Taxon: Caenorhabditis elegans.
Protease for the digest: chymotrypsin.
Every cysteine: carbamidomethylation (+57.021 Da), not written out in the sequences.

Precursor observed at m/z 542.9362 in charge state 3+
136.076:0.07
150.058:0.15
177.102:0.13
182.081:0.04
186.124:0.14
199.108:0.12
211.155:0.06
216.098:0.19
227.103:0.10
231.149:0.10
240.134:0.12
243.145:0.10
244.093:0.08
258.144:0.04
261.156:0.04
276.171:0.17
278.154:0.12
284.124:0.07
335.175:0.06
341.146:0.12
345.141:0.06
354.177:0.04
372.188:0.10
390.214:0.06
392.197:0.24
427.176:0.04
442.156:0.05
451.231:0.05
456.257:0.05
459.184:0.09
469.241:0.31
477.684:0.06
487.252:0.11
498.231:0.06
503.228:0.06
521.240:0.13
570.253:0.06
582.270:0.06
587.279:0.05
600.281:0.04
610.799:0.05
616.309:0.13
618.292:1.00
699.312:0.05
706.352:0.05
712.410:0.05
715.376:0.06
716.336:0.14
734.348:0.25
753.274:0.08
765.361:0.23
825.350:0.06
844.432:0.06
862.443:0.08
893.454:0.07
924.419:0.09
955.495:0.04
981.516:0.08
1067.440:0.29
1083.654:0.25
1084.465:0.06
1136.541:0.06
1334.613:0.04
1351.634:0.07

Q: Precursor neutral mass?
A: 1625.787 Da, where the mass equals 3 times (m/z − 1.00728).

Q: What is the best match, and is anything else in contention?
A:
* FKNTNEKFPEGGKM, probability 99%

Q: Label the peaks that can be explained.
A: 150.058 (y1); 186.124 (GK internal); 199.108 (PE-CO internal); 216.098 (NT internal); 227.103 (PE internal); 240.134 (EK-H2O internal); 243.145 (KN internal); 244.093 (NE internal); 258.144 (EK internal); 276.171 (b2); 278.154 (y2); 284.124 (PEG internal); 335.175 (y3); 341.146 (PEGG internal); 345.141 (TNE internal); 354.177 (NEK-H2O internal); 372.188 (NEK internal); 390.214 (b3); 392.197 (y4); 459.184 (NTNE internal); 469.241 (PEGGK internal); 503.228 (y5-H2O); 521.240 (y5); 600.281 (y6-H2O); 618.292 (y6); 706.352 (a6); 716.336 (b6-H2O); 734.348 (b6); 765.361 (y7); 844.432 (b7-H2O); 862.443 (b7); 893.454 (y8); 1136.541 (y10); 1334.613 (y12-NH3); 1351.634 (y12)

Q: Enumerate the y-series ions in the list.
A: y1, y2, y3, y4, y5, y6, y7, y8, y10 and y12.